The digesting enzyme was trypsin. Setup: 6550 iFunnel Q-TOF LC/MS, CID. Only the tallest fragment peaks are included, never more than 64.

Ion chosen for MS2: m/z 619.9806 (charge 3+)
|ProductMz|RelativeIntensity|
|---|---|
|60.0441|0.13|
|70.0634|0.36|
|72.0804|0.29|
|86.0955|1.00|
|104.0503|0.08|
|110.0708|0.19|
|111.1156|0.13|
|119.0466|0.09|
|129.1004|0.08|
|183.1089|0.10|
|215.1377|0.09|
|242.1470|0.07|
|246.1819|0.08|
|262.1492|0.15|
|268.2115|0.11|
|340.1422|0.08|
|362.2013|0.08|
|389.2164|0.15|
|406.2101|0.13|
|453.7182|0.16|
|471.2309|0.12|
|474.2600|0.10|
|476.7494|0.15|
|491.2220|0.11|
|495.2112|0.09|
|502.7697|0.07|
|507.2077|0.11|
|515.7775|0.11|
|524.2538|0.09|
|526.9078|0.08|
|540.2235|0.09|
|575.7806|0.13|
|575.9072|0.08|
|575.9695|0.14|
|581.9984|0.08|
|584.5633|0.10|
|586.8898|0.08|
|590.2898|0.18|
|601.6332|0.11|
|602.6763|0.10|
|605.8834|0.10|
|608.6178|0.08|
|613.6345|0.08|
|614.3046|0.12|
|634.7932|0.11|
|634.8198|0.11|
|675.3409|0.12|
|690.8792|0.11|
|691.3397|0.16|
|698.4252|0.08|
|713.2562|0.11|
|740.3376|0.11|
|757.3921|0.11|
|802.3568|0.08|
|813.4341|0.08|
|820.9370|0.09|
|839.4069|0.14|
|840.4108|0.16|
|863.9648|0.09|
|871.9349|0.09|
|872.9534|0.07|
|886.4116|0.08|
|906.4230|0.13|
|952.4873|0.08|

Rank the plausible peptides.
SLHDALCVLSQTVNDSR
Est. probability: 90%

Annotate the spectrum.
y2 (262.1492), y4 (491.2220), y5 (590.2898), y6 (691.3397), y8 (906.4230), y8++ (453.7182), b5 (524.2538), b7 (740.3376), b8 (839.4069), b9 (952.4873), b9++ (476.7494), b12++ (634.8198), y7-NH3 (802.3568), b11-NH3++ (575.7806), b13-H2O++ (675.3409), a1 (60.0441), parent-NH3+++ (614.3046), imm(V) (72.0804), imm(L/I) (86.0955), imm(H) (110.0708)

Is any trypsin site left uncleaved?
No site was missed.

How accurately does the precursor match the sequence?
From the calculated m/z, 619.9756, an error of +8.0 ppm follows.

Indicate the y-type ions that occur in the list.
y2, y4, y5, y6 and y8.